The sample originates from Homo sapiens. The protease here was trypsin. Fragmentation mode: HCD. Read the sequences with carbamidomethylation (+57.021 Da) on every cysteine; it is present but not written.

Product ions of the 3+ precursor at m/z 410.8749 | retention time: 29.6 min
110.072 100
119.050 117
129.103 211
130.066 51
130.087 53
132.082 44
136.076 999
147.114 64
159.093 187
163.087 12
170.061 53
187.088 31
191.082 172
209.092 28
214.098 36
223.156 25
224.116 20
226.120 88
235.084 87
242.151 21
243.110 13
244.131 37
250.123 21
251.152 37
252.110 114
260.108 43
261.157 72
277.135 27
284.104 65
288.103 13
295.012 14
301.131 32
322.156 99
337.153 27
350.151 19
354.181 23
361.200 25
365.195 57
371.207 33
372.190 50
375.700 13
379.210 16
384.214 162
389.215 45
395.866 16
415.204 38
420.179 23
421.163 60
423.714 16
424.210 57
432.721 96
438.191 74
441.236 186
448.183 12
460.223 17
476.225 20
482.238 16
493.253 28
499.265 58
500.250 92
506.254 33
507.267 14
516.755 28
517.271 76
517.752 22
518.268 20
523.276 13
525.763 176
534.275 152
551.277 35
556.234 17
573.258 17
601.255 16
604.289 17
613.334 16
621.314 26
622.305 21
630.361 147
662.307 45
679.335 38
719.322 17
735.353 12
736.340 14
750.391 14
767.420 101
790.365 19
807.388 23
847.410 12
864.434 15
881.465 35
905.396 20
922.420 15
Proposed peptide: YWNHLQQNK - very high, 99%
Modified residues: none
Error: +7.1 ppm
Explained intensity: 70%
Source protein: Beta-1,3-galactosyltransferase 2 (B3GALT2, O43825)
Location: 393-401
Protein's organism: Homo sapiens
Observed mass: 1229.603 Da
Explained peaks:
y1: 147.114
y2: 261.157
y3: 389.215
y4: 517.271
y5: 630.361
y6: 767.420
y6 2+: 384.214
y7: 881.465
y7 2+: 441.236
y8 2+: 534.275
b2: 350.151
b4: 601.255
b4 2+: 301.131
y1-H2O: 129.103
y1-NH3: 130.087
y2-NH3: 244.131
y3-H2O: 371.207
y3-NH3: 372.190
y4-H2O: 499.265
y4-NH3: 500.250
y5-NH3: 613.334
y6-NH3: 750.391
y6-NH3 2+: 375.700
y7-NH3: 864.434
y7-NH3 2+: 432.721
y8-NH3 2+: 525.763
a2: 322.156
a4: 573.258
HL-CO internal: 223.156
NH-CO internal: 224.116
LQ internal: 242.151
QN internal: 243.110
HL internal: 251.152
NH internal: 252.110
NHL internal: 365.195
HLQ internal: 379.210
WNH internal: 438.191
NHLQ internal: 493.253
HLQQ internal: 507.267
WNHL internal: 551.277
immonium H: 110.072
immonium Y: 136.076
immonium W: 159.093